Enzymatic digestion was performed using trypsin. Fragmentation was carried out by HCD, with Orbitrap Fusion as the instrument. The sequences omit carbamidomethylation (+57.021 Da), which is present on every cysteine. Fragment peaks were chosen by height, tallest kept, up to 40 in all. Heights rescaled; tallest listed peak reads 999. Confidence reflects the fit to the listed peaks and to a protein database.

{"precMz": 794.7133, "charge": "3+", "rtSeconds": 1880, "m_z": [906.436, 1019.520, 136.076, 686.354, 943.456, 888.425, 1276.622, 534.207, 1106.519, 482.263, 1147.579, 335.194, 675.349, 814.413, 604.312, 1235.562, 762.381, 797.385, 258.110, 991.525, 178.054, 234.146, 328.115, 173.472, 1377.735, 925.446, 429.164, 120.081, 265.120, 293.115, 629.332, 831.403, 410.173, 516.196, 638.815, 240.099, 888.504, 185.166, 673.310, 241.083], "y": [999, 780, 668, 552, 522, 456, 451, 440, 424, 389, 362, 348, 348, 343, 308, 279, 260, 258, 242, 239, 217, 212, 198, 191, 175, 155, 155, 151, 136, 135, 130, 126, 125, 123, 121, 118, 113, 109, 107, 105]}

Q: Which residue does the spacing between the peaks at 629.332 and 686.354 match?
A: The spacing of 57.022 matches glycine (G), whose residue mass is 57.021.

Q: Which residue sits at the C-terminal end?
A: Residue: lysine (K).

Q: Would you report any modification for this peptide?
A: Yes, the peptide carries cyclisation to pyroglutamate on the N-terminus.

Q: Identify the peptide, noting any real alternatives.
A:
- [Gln->pyro-Glu]-QIIEHASSGIQEYEQGFFTSK	firm

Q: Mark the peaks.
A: [(234.146, "y2"), (335.194, "y3"), (482.263, "y4"), (629.332, "y5"), (686.354, "y6"), (814.413, "y7"), (943.456, "y8"), (1106.519, "y9"), (1235.562, "y10"), (604.312, "b5"), (675.349, "b6"), (762.381, "b7"), (906.436, "b9"), (1019.520, "b10"), (1147.579, "b11"), (1276.622, "b12"), (638.815, "b12++"), (797.385, "y7-NH3"), (925.446, "y8-H2O"), (673.310, "y11-H2O++"), (831.403, "b8-H2O"), (888.425, "b9-H2O"), (991.525, "a10"), (240.099, "internal QE-H2O"), (258.110, "internal QE"), (265.120, "internal EY-CO"), (293.115, "internal EY"), (120.081, "imm F"), (136.076, "imm Y")]

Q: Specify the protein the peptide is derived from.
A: Uncharacterized protein (KSMBR1_3706, A0A2C9CJT6, Kuenenia stuttgartiensis), residues 117 to 137 (shared; other genes: 1).